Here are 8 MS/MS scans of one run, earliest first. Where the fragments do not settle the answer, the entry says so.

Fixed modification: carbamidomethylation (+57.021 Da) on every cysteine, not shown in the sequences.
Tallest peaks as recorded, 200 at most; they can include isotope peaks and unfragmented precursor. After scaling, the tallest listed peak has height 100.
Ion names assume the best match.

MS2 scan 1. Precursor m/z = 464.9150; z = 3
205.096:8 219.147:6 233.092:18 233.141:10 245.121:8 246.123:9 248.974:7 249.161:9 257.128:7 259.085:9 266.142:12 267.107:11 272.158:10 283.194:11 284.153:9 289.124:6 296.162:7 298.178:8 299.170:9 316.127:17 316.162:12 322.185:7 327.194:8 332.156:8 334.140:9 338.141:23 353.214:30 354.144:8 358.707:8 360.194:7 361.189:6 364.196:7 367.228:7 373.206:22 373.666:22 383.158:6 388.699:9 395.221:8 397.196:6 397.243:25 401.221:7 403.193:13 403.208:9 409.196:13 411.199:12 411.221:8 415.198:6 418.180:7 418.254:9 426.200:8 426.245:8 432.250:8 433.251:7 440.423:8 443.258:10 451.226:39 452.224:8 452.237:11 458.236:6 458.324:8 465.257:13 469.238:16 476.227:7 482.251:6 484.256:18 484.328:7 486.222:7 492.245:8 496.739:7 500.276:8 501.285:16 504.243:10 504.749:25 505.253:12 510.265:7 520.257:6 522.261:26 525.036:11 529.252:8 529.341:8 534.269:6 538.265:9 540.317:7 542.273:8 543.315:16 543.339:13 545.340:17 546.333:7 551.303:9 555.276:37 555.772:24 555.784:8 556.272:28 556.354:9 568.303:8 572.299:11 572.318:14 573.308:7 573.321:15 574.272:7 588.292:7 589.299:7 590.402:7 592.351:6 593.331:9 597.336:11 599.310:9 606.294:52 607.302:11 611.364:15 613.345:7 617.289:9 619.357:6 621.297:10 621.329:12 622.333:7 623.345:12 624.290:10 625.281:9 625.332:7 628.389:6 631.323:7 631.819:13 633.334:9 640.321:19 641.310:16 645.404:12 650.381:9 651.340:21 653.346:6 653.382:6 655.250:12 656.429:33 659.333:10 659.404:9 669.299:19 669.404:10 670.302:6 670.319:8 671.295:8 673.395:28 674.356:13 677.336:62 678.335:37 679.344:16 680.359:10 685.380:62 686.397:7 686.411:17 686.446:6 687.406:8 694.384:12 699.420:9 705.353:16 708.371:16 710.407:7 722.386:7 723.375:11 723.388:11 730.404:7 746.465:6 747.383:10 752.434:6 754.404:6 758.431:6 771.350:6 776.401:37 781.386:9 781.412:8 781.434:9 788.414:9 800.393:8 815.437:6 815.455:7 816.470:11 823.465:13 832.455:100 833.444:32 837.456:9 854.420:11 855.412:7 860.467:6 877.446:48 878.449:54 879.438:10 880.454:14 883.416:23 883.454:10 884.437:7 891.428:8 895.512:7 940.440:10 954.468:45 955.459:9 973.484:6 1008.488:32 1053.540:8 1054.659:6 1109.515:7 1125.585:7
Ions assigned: 1008.488 b(12); 411.199 b(6); 597.336 y(5); 299.170 y(5)^2; 500.276 y(4); 710.407 y(6); 895.512 y(8)
Call: GAGGAPSQGLPDLPR
Estimated confidence: 40%
Alternatives: something unlisted, 60%

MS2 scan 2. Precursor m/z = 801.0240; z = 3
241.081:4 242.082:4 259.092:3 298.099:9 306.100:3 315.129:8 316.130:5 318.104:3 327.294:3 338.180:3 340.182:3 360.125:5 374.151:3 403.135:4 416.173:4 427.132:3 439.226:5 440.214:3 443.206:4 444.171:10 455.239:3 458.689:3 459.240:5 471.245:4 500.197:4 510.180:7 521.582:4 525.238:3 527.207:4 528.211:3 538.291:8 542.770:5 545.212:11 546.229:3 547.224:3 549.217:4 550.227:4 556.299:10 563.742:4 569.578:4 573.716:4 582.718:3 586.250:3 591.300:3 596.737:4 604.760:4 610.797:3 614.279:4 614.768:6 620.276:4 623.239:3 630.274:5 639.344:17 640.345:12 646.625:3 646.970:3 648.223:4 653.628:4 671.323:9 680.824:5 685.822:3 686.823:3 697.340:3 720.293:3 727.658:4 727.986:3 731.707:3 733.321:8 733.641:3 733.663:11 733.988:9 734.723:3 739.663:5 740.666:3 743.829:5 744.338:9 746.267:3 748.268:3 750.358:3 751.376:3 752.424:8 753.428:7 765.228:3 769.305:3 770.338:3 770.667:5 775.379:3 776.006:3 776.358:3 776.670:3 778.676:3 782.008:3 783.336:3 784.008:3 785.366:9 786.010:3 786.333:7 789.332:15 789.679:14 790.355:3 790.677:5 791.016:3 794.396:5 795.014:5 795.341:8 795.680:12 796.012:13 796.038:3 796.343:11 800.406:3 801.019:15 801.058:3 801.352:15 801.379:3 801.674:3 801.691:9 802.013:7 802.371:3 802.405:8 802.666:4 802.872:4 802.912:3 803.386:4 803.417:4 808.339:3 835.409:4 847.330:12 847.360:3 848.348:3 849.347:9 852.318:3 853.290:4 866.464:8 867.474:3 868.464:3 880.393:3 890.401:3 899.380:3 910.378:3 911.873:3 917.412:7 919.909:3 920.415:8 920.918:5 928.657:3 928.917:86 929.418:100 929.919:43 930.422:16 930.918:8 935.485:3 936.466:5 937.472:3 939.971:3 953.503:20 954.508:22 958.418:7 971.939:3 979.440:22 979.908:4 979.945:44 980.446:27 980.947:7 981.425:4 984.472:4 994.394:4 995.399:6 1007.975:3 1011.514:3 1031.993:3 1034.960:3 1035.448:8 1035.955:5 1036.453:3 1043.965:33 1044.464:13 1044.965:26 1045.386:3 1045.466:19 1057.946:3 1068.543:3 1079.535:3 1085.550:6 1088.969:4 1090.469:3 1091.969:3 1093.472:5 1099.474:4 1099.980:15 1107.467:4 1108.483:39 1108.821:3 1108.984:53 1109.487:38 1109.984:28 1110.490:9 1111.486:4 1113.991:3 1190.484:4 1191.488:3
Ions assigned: 929.418 y(14)^2 13C; 928.917 y(14)^2; 1108.984 y(17)^2 13C; 979.945 y(15)^2 13C; 929.919 y(14)^2 13C2; 1108.483 y(17)^2; 1109.487 y(17)^2 13C2; 1043.965 y(16)^2; 1109.984 y(17)^2 13C3; 980.446 y(15)^2 13C2; 1044.965 y(16)^2 13C2; 979.440 y(15)^2; 1045.466 y(16)^2 13C3; 930.422 y(14)^2 13C3; 801.019 parent^3; 801.352 parent^3 13C; 796.012 parent-NH3^3 13C2; 1044.464 y(16)^2 13C; 795.680 parent-NH3^3 13C; 847.330 y(6); 545.212 b(5); 796.343 parent-NH3^3 13C3; 444.171 b(4); 801.691 parent^3 13C2; 744.338 y(11)^2 13C; 298.099 b(3)-NH3; 795.341 parent-NH3^3; 1035.448 y(16)-NH3^2; 315.129 b(3); 980.947 y(15)^2 13C3; 743.829 y(11)^2; 795.014 parent-H2O^3; 1035.955 y(16)-NH3^2 13C; 416.173 a(4); 527.207 b(5)-H2O; 1099.474 y(17)-H2O^2; 994.394 y(7); 979.908 b(16)-NH3^2; 919.909 y(14)-H2O^2; 1034.960 y(16)-H2O^2; 750.358 int. PSWEHI; 1036.453 y(16)-NH3^2 13C2; 880.393 y(13)^2; 782.008 y(18)^3; 586.250 y(4)
Call: GQEETPSWEHILFTCCHNR
Estimated confidence: 90%
PTMs: only the fixed ones | Share of listed intensity explained: 52% | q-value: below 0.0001

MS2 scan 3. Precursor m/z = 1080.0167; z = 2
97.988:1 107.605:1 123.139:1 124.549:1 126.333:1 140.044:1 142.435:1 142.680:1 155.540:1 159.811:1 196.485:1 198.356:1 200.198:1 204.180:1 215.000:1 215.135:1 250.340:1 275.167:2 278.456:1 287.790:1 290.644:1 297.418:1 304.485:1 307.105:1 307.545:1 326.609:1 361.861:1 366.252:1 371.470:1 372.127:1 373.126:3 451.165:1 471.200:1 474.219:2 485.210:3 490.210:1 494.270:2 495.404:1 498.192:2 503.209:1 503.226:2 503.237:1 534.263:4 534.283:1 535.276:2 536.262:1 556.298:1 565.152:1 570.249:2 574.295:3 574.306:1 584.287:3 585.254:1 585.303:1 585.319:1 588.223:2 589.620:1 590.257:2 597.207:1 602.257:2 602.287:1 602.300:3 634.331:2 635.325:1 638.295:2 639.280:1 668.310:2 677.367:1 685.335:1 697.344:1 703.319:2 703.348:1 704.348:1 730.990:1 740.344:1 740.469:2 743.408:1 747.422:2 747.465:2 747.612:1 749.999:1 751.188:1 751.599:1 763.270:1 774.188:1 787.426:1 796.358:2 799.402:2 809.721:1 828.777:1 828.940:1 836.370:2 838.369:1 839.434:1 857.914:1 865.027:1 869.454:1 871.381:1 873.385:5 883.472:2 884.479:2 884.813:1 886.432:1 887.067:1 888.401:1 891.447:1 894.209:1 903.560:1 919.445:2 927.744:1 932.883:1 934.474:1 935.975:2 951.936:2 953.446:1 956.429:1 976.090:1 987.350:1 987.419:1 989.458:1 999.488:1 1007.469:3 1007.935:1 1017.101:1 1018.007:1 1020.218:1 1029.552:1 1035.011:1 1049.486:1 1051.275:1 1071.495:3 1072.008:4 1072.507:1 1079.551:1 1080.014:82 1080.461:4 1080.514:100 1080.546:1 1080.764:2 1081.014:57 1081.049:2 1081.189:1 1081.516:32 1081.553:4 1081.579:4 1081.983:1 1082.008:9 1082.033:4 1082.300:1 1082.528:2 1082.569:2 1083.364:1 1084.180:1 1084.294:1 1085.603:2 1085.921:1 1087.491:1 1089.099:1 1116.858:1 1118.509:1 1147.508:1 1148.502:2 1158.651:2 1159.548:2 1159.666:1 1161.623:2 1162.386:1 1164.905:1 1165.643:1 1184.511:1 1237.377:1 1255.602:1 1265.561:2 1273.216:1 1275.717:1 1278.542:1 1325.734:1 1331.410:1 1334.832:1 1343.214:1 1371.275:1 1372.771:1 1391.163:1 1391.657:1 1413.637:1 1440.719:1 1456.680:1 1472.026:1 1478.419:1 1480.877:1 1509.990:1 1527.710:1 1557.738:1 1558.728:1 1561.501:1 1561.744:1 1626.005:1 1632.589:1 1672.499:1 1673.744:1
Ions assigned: 1080.514 parent^2 13C; 1080.014 parent^2; 1081.014 parent^2 13C2; 1081.516 parent^2 13C3; 534.263 y(4); 584.287 b(5)-H2O; 1071.495 parent-NH3^2; 602.300 b(5); 485.210 b(4)-H2O; 503.226 b(4); 275.167 y(2); 935.975 y(15)^2; 883.472 y(7); 884.479 y(7) 13C; 1456.680 y(11); 685.335 b(6)-H2O; 703.348 b(6); 704.348 b(6) 13C; 1147.508 b(9); 1413.637 b(11); 1558.728 y(12) 13C; 1557.738 y(12); 372.127 b(3)-H2O
Call: CQTIVTWEEEHLVCVQK
Estimated confidence: 99%
PTMs: only the fixed ones | Share of listed intensity explained: 64% | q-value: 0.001

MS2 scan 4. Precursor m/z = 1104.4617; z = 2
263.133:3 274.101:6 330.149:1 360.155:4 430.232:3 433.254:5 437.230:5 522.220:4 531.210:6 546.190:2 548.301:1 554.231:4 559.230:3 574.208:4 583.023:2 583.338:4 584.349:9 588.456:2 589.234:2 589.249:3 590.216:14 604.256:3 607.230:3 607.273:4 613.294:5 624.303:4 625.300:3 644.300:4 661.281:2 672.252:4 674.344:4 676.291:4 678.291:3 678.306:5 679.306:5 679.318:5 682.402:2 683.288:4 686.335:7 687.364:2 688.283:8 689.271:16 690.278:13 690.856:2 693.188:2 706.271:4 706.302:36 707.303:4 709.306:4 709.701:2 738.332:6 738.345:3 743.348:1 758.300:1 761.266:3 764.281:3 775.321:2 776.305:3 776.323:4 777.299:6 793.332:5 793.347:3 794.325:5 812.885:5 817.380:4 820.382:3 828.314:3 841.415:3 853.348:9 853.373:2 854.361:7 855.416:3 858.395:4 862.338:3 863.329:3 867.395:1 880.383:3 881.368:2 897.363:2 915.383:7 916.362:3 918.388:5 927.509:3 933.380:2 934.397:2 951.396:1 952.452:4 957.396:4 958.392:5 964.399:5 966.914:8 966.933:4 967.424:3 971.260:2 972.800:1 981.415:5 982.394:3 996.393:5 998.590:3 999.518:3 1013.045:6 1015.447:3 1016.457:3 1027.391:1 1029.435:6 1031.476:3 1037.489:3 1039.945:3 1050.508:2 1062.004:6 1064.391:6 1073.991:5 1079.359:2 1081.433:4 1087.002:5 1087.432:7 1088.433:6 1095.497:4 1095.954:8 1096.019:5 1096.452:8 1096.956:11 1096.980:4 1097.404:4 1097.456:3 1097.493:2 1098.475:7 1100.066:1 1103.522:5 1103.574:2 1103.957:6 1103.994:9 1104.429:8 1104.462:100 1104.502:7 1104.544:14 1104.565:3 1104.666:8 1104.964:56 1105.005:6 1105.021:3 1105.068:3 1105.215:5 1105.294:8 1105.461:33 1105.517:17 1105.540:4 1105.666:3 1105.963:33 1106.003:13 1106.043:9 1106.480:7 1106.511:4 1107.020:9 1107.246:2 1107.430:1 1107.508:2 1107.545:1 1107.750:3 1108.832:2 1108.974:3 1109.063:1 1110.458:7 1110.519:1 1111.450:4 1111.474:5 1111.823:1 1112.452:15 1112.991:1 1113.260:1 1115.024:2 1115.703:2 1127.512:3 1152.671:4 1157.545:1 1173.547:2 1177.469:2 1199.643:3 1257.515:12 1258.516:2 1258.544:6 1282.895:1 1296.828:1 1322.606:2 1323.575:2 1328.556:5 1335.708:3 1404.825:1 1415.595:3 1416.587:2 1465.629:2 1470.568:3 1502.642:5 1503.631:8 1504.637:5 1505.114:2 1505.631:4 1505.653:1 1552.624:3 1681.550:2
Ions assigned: 1104.462 parent^2; 706.302 b(6); 689.271 b(6)-NH3; 590.216 b(5)-NH3; 690.278 b(6)-NH3 13C; 1257.515 y(10); 1096.956 parent-NH3^2 13C2; 853.348 y(7); 1095.954 parent-NH3^2; 1096.452 parent-NH3^2 13C; 688.283 b(6)-H2O; 1110.458 y(9); 1098.475 b(10); 738.332 y(6); 793.332 b(7); 678.306 a(6); 964.399 y(8)-NH3; 981.415 y(8); 1328.556 y(11); 1502.642 y(13); 1081.433 b(10)-NH3; 360.155 b(3)-H2O; 957.396 y(17)-H2O^2; 707.303 b(6) 13C; 1039.945 y(18)^2; 880.383 b(8); 776.305 b(7)-NH3; 863.329 b(8)-NH3; 1415.595 y(12); 607.230 b(5); 1097.456 parent-NH3^2 13C3; 933.380 b(9)-H2O; 1258.516 y(10) 13C; 589.234 b(5)-H2O; 1416.587 y(12) 13C; 775.321 b(7)-H2O; 951.396 b(9)
Call: EFTDNVSSAFEQDDFEEAK
Estimated confidence: 99%
PTMs: none | Share of listed intensity explained: 31% | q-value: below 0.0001

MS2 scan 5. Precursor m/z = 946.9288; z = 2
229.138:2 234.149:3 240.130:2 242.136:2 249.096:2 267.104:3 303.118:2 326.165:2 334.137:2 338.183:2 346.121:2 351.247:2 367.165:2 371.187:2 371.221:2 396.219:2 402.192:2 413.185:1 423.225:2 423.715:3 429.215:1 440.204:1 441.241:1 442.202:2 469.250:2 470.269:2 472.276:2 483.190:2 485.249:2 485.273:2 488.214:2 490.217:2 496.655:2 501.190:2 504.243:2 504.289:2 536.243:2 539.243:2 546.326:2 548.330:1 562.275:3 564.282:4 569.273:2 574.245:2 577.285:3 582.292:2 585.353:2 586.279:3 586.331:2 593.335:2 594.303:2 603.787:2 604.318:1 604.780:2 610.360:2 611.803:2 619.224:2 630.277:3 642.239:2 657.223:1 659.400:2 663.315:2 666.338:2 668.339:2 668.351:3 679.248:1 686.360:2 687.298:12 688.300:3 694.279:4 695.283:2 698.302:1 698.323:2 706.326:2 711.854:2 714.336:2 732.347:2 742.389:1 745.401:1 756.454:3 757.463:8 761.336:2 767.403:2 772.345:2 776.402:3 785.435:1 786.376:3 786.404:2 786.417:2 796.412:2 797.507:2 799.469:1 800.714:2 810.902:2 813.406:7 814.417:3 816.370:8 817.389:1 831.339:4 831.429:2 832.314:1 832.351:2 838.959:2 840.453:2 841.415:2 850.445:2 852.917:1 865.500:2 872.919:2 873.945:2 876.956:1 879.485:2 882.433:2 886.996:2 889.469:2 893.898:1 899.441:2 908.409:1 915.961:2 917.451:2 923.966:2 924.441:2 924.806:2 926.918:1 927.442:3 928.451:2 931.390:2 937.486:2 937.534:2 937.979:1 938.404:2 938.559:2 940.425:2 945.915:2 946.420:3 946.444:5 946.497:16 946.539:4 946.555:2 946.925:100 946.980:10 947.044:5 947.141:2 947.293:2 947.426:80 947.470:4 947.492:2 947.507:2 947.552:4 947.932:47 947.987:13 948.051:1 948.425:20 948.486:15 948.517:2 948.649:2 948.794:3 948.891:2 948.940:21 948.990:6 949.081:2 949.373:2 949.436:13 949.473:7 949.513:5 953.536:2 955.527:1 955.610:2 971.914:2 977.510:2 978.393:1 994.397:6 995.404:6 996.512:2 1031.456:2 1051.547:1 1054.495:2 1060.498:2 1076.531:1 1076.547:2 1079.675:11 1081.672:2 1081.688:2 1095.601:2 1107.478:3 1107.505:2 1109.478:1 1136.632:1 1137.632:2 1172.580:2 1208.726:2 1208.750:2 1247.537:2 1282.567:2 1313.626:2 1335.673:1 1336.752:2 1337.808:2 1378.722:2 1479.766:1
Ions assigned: 946.925 parent^2; 687.298 b(6); 994.397 y(7); 995.404 y(7) 13C; 831.339 y(6); 694.279 y(5); 630.277 b(5); 688.300 b(6) 13C; 1107.478 y(8); 786.376 b(7); 899.441 b(8); 882.433 b(8)-NH3; 695.283 y(5) 13C; 326.165 a(3); 761.336 y(12)-H2O^2; 603.787 y(9)^2; 938.404 parent-NH3^2
Call: (pyro)-QELEFGVIYHCTEER
Estimated confidence: 90%
PTMs: cyclisation to pyroglutamate on the N-terminus | Share of listed intensity explained: 20% | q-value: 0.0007

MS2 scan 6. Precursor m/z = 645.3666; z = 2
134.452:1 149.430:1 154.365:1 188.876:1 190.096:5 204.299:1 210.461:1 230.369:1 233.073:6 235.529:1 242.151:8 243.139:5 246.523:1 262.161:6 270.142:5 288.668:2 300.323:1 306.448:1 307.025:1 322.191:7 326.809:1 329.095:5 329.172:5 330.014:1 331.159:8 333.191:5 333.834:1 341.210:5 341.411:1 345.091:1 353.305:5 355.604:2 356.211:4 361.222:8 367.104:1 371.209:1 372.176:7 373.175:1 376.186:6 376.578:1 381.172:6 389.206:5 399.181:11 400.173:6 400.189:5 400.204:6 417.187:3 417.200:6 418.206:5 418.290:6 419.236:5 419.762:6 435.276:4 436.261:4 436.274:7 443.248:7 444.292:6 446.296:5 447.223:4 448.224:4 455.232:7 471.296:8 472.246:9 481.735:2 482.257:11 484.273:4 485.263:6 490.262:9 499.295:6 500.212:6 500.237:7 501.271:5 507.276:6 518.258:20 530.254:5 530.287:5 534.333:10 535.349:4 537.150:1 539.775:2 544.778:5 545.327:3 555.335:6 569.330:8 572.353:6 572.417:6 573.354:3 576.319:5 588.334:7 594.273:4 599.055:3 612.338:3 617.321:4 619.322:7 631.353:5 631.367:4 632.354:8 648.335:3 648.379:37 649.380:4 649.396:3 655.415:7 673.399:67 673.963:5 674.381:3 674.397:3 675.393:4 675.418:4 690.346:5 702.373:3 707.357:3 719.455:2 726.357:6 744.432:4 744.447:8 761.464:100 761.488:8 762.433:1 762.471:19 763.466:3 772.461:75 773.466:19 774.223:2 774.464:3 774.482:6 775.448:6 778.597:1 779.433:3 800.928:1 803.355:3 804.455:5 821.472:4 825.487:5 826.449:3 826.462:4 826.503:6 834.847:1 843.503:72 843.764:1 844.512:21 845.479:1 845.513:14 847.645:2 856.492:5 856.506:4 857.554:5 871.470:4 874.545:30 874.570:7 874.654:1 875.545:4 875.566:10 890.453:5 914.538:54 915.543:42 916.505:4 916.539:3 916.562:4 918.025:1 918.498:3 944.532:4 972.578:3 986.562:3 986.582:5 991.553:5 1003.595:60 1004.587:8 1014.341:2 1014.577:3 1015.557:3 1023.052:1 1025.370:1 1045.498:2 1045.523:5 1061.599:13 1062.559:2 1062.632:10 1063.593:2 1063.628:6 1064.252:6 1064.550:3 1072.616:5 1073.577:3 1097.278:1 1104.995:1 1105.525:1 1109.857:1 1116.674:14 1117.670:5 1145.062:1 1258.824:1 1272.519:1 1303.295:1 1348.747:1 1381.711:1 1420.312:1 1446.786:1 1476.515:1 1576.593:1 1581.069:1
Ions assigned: 772.461 y(7); 843.503 y(8); 673.399 y(6); 914.538 y(9); 915.543 y(9) 13C; 844.512 y(8) 13C; 518.258 b(5); 773.466 y(7) 13C; 845.513 y(8) 13C2; 1061.599 y(10); 490.262 a(5); 242.151 int. AAV; 444.292 y(4); 572.353 y(5); 376.186 b(3); 825.487 y(8)-H2O; 617.321 b(6); 826.462 y(8)-NH3; 447.223 b(4); 573.354 y(5) 13C; 916.539 y(9) 13C2; 674.397 y(6) 13C; 774.464 y(7) 13C2
Call: DIFAAVTQVLGR
Estimated confidence: 99%
PTMs: none | Share of listed intensity explained: 33% | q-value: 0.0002

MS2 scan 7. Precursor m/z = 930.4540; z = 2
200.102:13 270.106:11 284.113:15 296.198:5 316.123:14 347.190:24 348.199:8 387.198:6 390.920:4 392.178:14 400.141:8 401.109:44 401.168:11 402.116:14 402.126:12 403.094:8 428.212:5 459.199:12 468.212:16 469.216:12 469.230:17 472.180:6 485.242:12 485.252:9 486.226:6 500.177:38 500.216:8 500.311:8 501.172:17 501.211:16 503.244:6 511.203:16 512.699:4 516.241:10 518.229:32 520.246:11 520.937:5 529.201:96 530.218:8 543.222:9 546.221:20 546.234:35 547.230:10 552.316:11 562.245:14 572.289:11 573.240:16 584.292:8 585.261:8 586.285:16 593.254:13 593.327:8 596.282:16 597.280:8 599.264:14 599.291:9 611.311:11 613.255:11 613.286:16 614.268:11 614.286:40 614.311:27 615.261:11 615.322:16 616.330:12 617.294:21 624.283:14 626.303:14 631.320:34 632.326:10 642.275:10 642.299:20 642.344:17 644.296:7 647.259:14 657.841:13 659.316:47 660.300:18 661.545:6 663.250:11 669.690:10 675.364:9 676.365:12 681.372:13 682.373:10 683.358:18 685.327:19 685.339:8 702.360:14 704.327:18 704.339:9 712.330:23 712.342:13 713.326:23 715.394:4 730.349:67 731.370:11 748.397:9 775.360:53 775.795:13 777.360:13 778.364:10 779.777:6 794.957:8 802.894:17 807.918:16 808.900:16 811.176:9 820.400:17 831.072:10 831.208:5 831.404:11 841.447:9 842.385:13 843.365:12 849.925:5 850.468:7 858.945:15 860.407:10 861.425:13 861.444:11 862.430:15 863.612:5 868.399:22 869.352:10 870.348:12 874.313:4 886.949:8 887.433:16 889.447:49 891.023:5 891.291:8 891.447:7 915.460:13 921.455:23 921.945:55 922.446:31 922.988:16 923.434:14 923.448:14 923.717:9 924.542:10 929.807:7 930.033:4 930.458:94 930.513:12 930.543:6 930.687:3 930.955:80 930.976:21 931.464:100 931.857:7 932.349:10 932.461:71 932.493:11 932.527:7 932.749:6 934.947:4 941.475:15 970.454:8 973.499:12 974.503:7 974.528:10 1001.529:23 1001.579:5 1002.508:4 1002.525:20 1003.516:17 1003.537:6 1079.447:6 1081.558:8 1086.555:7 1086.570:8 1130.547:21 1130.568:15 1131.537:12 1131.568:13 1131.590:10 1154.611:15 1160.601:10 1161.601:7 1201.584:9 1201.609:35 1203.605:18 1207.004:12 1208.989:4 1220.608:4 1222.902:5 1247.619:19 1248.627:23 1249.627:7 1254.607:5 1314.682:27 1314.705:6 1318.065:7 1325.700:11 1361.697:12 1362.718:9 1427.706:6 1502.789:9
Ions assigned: 529.201 b(5)-NH3; 930.458 parent^2; 730.349 b(7); 921.945 parent-NH3^2; 775.360 y(6); 659.316 b(6); 1201.609 y(10); 546.234 b(5); 631.320 a(6); 922.446 parent-NH3^2 13C; 1314.682 y(11); 1001.529 y(8); 921.455 parent-H2O^2; 642.299 b(6)-NH3; 1002.525 y(8) 13C; 615.322 y(5); 807.918 y(13)^2; 1130.568 y(9); 702.360 a(7); 842.385 b(8)-NH3; 712.342 b(7)-H2O; 657.841 y(11)^2; 1131.568 y(9) 13C; 616.330 y(5) 13C; 459.199 int. GTNW; 632.326 a(6) 13C; 485.252 int. NWLA; 886.949 y(15)^2; 1003.537 y(8) 13C2; 849.925 y(14)-NH3^2
Call: SGTNWLAEILCLMHSK
Estimated confidence: 90%
PTMs: only the fixed ones | Share of listed intensity explained: 27% | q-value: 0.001

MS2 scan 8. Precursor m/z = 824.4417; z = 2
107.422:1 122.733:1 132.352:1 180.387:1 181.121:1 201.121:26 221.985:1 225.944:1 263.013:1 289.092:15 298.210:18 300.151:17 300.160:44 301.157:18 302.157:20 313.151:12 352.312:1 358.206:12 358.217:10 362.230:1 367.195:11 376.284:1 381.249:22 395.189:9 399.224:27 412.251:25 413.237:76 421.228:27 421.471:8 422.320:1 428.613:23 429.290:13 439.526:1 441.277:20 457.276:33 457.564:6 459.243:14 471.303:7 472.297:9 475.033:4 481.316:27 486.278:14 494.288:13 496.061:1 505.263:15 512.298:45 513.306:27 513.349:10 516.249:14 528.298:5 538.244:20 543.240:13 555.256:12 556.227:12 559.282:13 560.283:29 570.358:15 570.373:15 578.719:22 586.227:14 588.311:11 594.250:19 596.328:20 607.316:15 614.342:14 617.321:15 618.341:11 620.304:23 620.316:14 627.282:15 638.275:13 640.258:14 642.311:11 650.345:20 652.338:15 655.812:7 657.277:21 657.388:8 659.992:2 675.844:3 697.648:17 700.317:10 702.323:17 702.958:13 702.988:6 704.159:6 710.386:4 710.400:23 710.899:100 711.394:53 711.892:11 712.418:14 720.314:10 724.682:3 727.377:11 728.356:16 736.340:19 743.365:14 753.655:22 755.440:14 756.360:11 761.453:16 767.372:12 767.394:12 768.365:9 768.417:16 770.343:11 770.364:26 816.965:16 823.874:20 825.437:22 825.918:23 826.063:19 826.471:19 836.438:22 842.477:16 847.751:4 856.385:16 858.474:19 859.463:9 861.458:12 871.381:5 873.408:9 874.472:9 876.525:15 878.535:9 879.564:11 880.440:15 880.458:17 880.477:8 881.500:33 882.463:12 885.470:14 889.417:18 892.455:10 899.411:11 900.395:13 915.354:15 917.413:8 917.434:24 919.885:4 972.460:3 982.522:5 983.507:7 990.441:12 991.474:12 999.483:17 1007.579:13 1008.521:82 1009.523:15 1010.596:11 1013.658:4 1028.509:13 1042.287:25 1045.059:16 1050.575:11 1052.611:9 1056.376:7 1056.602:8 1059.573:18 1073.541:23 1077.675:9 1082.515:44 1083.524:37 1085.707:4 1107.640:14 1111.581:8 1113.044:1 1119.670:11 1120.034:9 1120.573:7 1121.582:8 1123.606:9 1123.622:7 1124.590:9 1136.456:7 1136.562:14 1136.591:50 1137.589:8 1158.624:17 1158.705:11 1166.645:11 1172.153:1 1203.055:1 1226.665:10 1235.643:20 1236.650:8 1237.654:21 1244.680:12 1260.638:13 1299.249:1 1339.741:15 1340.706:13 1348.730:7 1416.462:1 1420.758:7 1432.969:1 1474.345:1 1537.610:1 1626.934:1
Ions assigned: 1008.521 y(8); 413.237 b(4); 1136.591 y(9); 512.298 b(5); 300.160 b(3); 881.500 b(8); 560.283 y(9)-NH3^2; 513.306 b(5) 13C; 201.121 a(2); 620.304 y(5); 710.400 y(12)^2; 1235.643 y(10); 298.210 int. IAL; 880.458 y(7); 768.417 b(7); 1009.523 y(8) 13C; 494.288 b(5)-H2O; 767.372 y(6); 991.474 y(8)-NH3; 1236.650 y(10) 13C; 1137.589 y(9) 13C; 1348.730 y(11)
Call: DIALVQQLFEALCK
Estimated confidence: 99%
PTMs: only the fixed ones | Share of listed intensity explained: 21% | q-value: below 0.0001

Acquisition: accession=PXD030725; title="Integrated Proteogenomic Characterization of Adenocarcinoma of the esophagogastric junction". Taxon: Homo sapiens. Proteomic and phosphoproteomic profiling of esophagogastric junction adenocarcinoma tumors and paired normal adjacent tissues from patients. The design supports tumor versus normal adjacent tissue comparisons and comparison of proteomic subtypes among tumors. Recorded for this sample: material: esophagogastric junction tissue. The digesting enzyme was trypsin. The peptides were measured on autoflex.